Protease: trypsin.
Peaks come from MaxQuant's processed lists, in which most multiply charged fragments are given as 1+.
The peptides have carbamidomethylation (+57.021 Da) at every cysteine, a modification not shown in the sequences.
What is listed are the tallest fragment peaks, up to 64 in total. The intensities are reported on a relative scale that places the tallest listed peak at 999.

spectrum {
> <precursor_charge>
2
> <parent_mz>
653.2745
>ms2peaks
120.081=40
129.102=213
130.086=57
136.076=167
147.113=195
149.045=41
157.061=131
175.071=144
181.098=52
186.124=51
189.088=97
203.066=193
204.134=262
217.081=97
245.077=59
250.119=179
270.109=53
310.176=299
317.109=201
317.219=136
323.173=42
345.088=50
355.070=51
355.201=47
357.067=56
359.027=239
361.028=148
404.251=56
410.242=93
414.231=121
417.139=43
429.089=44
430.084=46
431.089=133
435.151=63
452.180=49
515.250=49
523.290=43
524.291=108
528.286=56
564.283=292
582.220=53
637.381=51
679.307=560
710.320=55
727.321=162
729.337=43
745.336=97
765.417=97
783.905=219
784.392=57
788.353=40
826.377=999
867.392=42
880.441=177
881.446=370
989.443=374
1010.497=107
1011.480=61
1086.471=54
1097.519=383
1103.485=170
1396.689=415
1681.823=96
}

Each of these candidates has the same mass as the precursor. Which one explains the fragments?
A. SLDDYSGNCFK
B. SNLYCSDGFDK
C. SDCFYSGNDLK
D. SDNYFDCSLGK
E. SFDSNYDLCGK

SDNYFDCSLGK, listed as D. b and y ions with a match: 1 for A, 1 for B, 3 for C, 11 for D and 2 for E.

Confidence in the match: very high, 99%
Assignments:
m/z 120.081: imm F
m/z 129.102: y1-H2O
m/z 130.086: y1-NH3
m/z 136.076: imm Y
m/z 147.113: y1
m/z 175.071: a2
m/z 186.124: y2-H2O
m/z 203.066: b2
m/z 204.134: y2
m/z 317.109: b3
m/z 317.219: y3
m/z 404.251: y4
m/z 564.283: y5
m/z 679.307: y6
m/z 826.377: y7
m/z 989.443: y8
m/z 1103.485: y9